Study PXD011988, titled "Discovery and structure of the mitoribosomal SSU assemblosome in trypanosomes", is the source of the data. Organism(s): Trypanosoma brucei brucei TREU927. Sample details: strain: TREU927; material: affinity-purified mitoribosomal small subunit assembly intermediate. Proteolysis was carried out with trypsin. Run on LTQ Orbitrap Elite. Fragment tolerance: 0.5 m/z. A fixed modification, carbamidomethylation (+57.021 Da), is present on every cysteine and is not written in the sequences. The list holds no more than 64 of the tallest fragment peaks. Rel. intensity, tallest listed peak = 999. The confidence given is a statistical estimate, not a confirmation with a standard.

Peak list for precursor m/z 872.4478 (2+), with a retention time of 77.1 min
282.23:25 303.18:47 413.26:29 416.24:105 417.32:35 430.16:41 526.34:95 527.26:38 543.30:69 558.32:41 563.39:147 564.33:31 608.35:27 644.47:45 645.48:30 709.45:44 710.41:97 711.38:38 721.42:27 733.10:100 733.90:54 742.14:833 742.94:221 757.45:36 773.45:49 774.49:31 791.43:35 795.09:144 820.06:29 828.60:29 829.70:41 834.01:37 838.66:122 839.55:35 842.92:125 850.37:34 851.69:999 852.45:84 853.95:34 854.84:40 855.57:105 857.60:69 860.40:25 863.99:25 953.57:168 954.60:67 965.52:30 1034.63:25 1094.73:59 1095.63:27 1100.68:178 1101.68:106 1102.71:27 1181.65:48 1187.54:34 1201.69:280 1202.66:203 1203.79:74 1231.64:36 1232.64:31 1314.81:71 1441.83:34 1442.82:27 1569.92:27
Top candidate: FNPALTFDQFFIQR
Match probability: 99%
PTMs: none; Molecular formula: C84H118N20O21; Mass error: +1.7 ppm; Intensity explained: 55%; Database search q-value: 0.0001; Organism: Trypanosoma brucei; Precursor neutral mass: 1742.881 Da; Order taken from the database: F1-N2, P3-A4
Fragment ions: 303.18 is y(2), 416.24 is y(3), 563.39 is y(4), 710.41 is y(5), 838.66 is y(6), 953.57 is y(7), 1100.68 is y(8), 1201.69 is y(9), 1314.81 is y(10), 742.14 is y(12)^2, 430.16 is b(4), 543.30 is b(5), 644.47 is b(6), 791.43 is b(7), 1034.63 is b(9), 1181.65 is b(10), 1441.83 is b(12), 1569.92 is b(13), 733.10 is y(12)-18^2, 413.26 is b(4)-17, 526.34 is b(5)-17, 773.45 is b(7)-18, 417.32 is y(3) 13C, 527.26 is b(5)-17 13C, 564.33 is y(4) 13C, 711.38 is y(5) 13C, 839.55 is y(6) 13C, 954.60 is y(7) 13C, 1101.68 is y(8) 13C, 1202.66 is y(9) 13C, 1442.82 is b(12) 13C